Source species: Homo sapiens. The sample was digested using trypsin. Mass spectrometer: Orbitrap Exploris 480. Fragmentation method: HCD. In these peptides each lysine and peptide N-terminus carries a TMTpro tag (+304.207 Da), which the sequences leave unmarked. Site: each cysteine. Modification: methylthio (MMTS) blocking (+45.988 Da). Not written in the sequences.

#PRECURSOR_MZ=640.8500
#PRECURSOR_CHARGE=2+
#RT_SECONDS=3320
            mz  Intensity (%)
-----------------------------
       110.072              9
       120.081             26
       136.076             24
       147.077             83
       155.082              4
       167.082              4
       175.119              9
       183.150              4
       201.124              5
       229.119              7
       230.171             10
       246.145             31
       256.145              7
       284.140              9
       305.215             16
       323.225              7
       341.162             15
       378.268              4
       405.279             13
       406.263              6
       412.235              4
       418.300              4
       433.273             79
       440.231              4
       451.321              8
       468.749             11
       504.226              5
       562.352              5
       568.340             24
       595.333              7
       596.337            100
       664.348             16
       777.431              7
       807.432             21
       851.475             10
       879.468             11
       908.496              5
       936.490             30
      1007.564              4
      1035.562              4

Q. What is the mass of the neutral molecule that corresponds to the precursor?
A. 1279.685 Da, i.e. (m/z − 1.00728) × 2.

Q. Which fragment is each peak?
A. y1+ = 147.077, y2+ = 246.145, b1+ = 433.273, b2+ = 596.337, b4+ = 879.468, b5+ = 936.490, b6+ = 1035.562, y2-NH3+ = 229.119, a1+ = 405.279, a2+ = 568.340, a4+ = 851.475, a5+ = 908.496, a6+ = 1007.564, int. PW-CO = 256.145, int. PW = 284.140, int. PWG = 341.162, int. PWGV = 440.231, int. YPWG = 504.226, imm(Y) = 136.076, tag ion = 305.215

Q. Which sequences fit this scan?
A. QYPWGVVQ (near certain)

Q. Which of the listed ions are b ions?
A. b1, b2, b4, b5 and b6.

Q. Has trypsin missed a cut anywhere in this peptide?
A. Count: 0.